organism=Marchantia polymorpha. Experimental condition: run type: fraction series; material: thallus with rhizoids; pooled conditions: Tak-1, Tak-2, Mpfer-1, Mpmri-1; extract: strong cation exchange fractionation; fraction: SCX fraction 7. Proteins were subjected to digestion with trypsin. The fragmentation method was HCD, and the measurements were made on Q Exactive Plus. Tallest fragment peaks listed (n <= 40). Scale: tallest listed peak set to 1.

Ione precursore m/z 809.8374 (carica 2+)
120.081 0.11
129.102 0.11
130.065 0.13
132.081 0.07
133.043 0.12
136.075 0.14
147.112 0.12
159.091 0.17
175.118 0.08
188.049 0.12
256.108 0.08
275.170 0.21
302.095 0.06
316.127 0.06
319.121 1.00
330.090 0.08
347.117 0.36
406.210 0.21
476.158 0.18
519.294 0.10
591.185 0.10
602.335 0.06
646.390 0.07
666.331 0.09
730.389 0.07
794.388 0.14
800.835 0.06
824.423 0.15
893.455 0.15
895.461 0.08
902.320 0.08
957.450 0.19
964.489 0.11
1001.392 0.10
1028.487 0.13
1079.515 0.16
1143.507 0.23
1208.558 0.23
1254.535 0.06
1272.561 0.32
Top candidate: C(cam)WEDAYQM(ox)IMGAK
Match probability: 99%
Other possibilities: none found
Modified residues: carbamidomethylation on C1 and oxidation on M8
Monoisotopic mass: 1617.6626 Da
Explained intensity: 80%
Bond coverage: 10 of 12
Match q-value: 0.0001
Precursor neutral mass: 1617.660 Da
Stretches of unproven order: C1-W2, G11-A12
What each peak is:
y1-H2O	129.102
a1	133.043
imm. Y	136.075
y1	147.112
imm. W	159.091
y3	275.170
internal WE	316.127
a2	319.121
b2	347.117
y4	406.210
b3	476.158
y5	519.294
b4	591.185
y6-CH4SO	602.335
y6	666.331
y7-CH4SO	730.389
y7	794.388
p-H2O^2	800.835
y8-CH4SO	893.455
y8	957.450
y9-CH4SO	964.489
y9	1028.487
y10-CH4SO	1079.515
y10	1143.507
y11-CH4SO	1208.558
y11-H2O	1254.535
y11	1272.561